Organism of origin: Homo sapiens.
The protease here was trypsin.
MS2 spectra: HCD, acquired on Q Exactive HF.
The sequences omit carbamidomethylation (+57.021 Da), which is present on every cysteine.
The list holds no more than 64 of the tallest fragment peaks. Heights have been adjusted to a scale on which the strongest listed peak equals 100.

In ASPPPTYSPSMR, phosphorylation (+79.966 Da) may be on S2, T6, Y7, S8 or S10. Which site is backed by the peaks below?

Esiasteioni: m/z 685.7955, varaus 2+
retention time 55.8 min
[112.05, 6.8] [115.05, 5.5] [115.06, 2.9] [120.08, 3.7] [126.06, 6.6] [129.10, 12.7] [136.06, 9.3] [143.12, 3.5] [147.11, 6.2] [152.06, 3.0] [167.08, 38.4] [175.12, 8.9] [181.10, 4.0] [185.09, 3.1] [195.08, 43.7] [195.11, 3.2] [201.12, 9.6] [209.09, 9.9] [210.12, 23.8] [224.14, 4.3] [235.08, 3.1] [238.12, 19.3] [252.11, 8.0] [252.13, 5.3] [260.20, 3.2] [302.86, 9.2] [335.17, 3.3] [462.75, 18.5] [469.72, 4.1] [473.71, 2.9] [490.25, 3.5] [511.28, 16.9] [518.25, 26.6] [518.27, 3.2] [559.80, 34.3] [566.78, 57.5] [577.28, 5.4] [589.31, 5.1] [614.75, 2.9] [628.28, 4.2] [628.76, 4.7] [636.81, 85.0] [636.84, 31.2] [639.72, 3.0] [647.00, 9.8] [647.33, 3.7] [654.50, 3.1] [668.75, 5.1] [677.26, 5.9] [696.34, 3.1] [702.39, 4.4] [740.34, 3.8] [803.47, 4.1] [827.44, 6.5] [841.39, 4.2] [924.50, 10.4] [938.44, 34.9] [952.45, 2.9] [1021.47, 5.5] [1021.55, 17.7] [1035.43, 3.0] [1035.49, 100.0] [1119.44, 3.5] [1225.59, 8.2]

y10++ at 566.78, y8 at 938.44 and y9 at 1035.49 can be explained by S2 but not by T6. y10++ at 566.78, y8 at 938.44 and y9 at 1035.49: consistent with S2, not with Y7. The ions y10++ at 566.78, y8 at 938.44 and y9 at 1035.49 fit S2 and not S8. The modification is on S2: AS[+79.9663]PPPTYSPSMR.

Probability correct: 0.99
Ion assignments: y9 1035.49, parent-H3PO4++ 636.81, y10++ 566.78, int SP-H2O 167.08, y8 938.44, y9++ 518.25, b3-H3PO4 238.12, y1 175.12, y5 577.28, y7 841.39, y8++ 469.72, y6 740.34, y4 490.25, b4-H3PO4 335.17, int PP 195.11, int SP 185.09, b7-H3PO4 696.34